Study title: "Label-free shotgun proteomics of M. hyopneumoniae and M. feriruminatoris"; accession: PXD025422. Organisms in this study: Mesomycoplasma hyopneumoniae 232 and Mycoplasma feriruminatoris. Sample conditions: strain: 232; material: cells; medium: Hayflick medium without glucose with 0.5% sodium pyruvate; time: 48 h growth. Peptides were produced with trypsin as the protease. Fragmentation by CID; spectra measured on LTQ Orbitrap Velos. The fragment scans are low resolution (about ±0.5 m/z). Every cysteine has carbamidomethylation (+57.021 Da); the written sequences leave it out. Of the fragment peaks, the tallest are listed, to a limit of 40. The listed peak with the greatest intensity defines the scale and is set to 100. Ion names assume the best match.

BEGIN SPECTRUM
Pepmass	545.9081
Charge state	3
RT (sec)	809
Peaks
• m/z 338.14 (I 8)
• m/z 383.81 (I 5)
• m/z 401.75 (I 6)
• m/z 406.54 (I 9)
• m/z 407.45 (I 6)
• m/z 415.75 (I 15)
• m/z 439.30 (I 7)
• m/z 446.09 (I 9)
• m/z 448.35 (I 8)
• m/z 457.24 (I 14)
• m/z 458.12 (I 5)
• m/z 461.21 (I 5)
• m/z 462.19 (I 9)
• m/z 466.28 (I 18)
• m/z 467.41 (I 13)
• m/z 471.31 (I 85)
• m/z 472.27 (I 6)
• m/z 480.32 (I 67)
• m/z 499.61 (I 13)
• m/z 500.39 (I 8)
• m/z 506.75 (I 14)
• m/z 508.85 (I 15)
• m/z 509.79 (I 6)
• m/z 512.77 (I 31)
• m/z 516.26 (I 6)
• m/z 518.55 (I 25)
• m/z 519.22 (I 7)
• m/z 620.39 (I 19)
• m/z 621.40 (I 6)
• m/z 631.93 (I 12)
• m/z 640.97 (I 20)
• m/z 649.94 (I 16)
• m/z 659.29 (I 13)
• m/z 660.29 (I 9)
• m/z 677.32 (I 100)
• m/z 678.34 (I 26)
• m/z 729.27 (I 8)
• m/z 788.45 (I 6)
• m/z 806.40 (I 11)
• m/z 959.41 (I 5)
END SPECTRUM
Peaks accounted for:
- y4, 446.09
- y6 +SS, 620.39
- y7 +G, 677.32
- y8 +E, 806.40
- y12++, 649.94
- b3 +LSH, 338.14
- b6 +PM(+15.99)M(+15.99), 729.27
- b7++ +T, 415.75
- b8 +E, 959.41
- b8++, 480.32
- b9++ +G, 508.85
- y5-NH3, 516.26
- y7-H2O, 659.29
- y8-H2O, 788.45
- y12-H2O++, 640.97
- b8-H2O++, 471.31
- y6 isotope, 621.40
- y7 isotope, 678.34
Top candidate: LSHPM(+15.99)M(+15.99)TEGSSNQGK (0.90)
Mods: oxidation on M5 and oxidation on M6; Precursor error: -0.2 ppm; Intensity explained: 65%; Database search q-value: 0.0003; Organism: Mesomycoplasma hyopneumoniae; Residues the ladder does not order: L1-H3, P4-M6, N12-K15